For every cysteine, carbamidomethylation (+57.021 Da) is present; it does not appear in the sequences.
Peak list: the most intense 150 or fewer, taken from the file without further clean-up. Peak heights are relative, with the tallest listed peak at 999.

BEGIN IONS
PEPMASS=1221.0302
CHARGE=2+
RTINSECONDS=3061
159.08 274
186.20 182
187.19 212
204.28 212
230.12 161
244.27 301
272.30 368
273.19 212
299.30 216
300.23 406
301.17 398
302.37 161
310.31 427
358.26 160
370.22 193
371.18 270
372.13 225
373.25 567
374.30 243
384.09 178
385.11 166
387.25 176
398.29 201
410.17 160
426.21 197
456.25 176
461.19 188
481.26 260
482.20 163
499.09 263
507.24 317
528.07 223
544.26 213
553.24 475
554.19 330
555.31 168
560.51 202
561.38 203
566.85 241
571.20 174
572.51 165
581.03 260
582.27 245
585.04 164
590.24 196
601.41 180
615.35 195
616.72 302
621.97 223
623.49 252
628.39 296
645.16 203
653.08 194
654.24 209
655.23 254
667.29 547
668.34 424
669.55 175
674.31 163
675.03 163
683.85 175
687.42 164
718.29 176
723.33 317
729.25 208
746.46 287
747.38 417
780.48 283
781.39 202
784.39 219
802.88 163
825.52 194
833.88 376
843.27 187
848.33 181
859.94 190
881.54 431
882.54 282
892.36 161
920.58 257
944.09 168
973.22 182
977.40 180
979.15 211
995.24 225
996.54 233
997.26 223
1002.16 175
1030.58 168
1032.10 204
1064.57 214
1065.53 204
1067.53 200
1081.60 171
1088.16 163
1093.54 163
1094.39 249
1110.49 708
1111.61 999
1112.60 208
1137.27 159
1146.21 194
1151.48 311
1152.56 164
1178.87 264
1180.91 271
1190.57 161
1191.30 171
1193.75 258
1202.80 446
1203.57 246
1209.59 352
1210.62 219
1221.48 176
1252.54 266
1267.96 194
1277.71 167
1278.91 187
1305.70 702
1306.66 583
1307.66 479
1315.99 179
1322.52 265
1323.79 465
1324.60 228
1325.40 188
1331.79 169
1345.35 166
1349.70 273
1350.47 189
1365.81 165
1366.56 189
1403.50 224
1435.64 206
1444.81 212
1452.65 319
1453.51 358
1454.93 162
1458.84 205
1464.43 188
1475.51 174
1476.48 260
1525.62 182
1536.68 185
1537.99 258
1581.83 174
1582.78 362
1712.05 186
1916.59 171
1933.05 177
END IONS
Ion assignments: 1110.49 y9, 667.29 y5, 553.24 y4, 1323.79 y11, 881.54 y7, 310.31 y2, 300.23 b2, 272.30 a2, 1453.51 y12 13C, 1209.59 y10, 1452.65 y12, 780.48 y6, 882.54 y7 13C, 159.08 imm(W), 996.54 y8, 1324.60 y11 13C, 1210.62 y10 13C, 1435.64 y12-NH3, 843.27 b7-NH3, 387.25 b3, 1581.83 y13
Proposed peptide: LWSDDNEEENVNDTLNGWYK
Probability: 99%
Alternative assignments: none
Mods: none | Molecular formula: C106H149N27O40 | Theoretical neutral mass: 2440.0455 Da | Mass error: +0.1 ppm | Cleavages seen: 13 of 19 | Protein match: Serine/threonine-protein kinase LATS1 (LATS1, O95835) | Organism: Homo sapiens | Measured neutral mass: 2440.046 Da | Stretches of unproven order: L1-W2, D4-E7, G17-W18, Y19-K20

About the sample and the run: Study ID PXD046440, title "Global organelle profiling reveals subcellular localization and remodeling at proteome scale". The study's record names Homo sapiens and Human coronavirus OC43. Native immunoprecipitation of endogenously tagged proteins from HEK293 cells, on-bead tryptic digestion; reverse-phase nanoLC (EasyNano 1200) coupled to Orbitrap Fusion Lumos. Conditions of this sample: strain: HEK293; material: cells. Digestion: trypsin. Instrument = Orbitrap Fusion Lumos; fragmentation = HCD. Low-resolution MS/MS; allow 0.5 m/z on fragment masses.